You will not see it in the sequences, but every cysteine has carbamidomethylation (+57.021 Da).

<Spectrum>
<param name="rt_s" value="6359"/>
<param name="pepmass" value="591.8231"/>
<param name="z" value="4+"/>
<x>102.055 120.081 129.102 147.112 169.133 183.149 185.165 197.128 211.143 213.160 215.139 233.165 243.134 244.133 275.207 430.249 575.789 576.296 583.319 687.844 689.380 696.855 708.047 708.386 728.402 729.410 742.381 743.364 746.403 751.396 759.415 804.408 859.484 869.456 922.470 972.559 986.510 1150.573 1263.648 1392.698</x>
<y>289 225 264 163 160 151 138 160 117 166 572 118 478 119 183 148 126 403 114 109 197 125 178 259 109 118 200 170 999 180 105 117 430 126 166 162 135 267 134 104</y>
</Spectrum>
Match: IETGVIHVGDEIEILGLGEDKK, 0.45; alternatively IETGIIHVGDEVEILGLGEDKK, 0.45
The evidence is split between these peptides.
Observed mass: 2363.263 Da
Interpreted peaks for the leading candidate:
102.055 → Imm-E
129.102 → y1-H2O
147.112 → y1
185.165 → internal VI-CO
213.160 → internal VI
215.139 → a2
243.134 → b2
275.207 → y2
430.249 → y8 2+
575.789 → b11 2+
576.296 → y5
687.844 → b13-H2O 2+
689.380 → y6
696.855 → b13 2+
708.047 → y20 3+
708.386 → y20 3+ M+1
746.403 → y7
859.484 → y8
1150.573 → b11
1263.648 → b12
1392.698 → b13

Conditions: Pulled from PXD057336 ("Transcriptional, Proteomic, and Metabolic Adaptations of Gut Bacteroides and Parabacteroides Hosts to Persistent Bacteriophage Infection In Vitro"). The peptides come from proteins digested with trypsin. Run on Orbitrap Exploris 480, fragmented with HCD.